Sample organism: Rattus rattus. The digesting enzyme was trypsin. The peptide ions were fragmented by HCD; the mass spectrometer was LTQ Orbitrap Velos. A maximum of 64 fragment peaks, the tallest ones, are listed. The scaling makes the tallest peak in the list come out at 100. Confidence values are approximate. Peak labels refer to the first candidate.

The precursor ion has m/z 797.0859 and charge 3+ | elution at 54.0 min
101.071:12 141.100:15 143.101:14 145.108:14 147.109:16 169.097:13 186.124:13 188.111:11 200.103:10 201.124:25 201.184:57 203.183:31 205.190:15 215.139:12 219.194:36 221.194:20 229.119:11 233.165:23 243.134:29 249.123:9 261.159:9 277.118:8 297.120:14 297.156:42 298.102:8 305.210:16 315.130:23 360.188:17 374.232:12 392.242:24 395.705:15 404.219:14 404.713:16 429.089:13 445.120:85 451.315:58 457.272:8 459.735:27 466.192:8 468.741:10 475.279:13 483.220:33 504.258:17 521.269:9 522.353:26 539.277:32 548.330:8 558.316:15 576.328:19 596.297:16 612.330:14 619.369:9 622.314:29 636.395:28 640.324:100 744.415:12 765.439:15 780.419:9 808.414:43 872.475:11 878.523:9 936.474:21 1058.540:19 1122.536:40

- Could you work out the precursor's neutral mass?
  Evaluating 3 × (m/z − 1.00728) gives 2388.236 Da.

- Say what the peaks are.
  [(451.315, "y(1)+ +K(+304.21)"), (522.353, "y(2)+ +A"), (636.395, "y(3)+ +N"), (765.439, "y(4)+ +E"), (878.523, "y(5)+ +L"), (392.242, "b(1)+ +(+304.21)-S"), (539.277, "b(2)+ +M(+15.99)"), (640.324, "b(3)+ +T"), (808.414, "b(5)+ +PA"), (936.474, "b(6)+ +Q"), (1122.536, "b(8)+ +AD"), (619.369, "y(3)-NH3+"), (475.279, "b(2)-CH4SO+"), (521.269, "b(2)-H2O+"), (576.328, "b(3)-CH4SO+"), (622.314, "b(3)-H2O+"), (744.415, "b(5)-CH4SO+"), (872.475, "b(6)-CH4SO+"), (1058.540, "b(8)-CH4SO+"), (612.330, "a(3)+"), (780.419, "a(5)+"), (297.156, "int PAQ"), (315.130, "int QAD"), (483.220, "int PAQAD"), (596.297, "int PAQADL"), (101.071, "immonium Q"), (305.210, "cleaved tag")]

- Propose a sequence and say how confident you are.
  (+304.21)-SM(+15.99)TPAQADLEFLENAK(+304.21) (near certain, 99%)